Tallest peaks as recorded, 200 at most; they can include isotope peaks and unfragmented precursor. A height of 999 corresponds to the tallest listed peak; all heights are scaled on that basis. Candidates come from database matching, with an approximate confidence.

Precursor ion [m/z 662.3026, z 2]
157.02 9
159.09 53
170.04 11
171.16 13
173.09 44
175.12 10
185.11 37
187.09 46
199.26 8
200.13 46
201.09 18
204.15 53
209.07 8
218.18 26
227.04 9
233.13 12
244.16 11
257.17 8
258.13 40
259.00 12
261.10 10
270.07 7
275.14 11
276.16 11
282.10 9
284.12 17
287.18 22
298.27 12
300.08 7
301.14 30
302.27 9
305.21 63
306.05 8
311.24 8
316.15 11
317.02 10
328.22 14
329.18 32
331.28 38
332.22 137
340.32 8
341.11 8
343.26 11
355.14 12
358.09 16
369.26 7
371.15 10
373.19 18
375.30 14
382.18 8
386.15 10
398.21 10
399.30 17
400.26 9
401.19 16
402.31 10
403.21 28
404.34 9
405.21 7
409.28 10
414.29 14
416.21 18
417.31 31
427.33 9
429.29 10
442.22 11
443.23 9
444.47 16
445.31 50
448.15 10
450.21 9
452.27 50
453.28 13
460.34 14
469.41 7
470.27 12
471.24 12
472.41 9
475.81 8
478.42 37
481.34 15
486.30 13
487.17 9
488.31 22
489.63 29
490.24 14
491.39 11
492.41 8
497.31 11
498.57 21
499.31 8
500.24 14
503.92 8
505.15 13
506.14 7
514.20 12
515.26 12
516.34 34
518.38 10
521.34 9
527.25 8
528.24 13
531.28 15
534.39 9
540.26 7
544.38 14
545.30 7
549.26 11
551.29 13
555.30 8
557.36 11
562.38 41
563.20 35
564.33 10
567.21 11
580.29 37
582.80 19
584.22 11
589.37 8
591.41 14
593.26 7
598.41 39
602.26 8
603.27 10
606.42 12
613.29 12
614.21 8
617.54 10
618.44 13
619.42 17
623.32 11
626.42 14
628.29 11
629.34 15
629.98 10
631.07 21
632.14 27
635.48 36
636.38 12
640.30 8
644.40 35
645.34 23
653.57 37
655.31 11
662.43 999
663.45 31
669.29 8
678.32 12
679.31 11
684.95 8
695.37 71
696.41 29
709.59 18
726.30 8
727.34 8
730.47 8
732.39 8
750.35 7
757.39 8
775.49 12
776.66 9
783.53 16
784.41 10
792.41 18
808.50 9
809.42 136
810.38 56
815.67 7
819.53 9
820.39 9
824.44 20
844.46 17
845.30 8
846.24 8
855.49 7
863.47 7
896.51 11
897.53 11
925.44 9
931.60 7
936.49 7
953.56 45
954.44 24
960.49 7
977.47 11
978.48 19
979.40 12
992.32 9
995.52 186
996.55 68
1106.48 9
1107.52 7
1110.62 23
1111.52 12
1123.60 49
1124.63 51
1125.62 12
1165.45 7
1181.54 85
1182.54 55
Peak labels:
  204.15 y2
  305.21 y3
  452.27 y4
  580.29 y5
  695.37 y6
  809.42 y7
  995.52 y8
  1124.63 y9
  1181.54 y10
  200.13 b3
  329.18 b4
  515.26 b5
  629.34 b6
  187.09 y2-NH3
  287.18 y3-H2O
  792.41 y7-NH3
  977.47 y8-H2O
  978.48 y8-NH3
  1106.48 y9-H2O
  311.24 b4-H2O
  497.31 b5-H2O
  726.30 b7-H2O
  301.14 a4
  653.57 p-H2O 2+
  159.09 imm(W)
  453.28 y4 iso1
  696.41 y6 iso1
  810.38 y7 iso1
  979.40 y8-NH3 iso1
  996.55 y8 iso1
  1107.52 y9-H2O iso1
  1125.62 y9 iso1
  1182.54 y10 iso1
Candidates:
1. AAGEWNDQFTGK | 0.99
Modified residues: none
Chemical formula: C58H82N16O20
Matched intensity: 28%
Bond coverage: 9 of 11
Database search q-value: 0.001
Termini: one end was not made by the enzyme
Order not fixed by the main ion series: G11-K12

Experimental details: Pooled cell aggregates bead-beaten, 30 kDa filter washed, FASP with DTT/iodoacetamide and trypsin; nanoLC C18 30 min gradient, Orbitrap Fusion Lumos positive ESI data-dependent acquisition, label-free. The sample: organism: enrichment culture (Acetobacterium wieringae and Comamonas sp.); material: cells; medium: H2/bicarbonate minimal medium; treatment: no isoprene; time: 10 days. enzyme=trypsin. Fragmentation by HCD; spectra measured on Orbitrap Fusion Lumos. Low-resolution MS/MS; allow 0.5 m/z on fragment masses.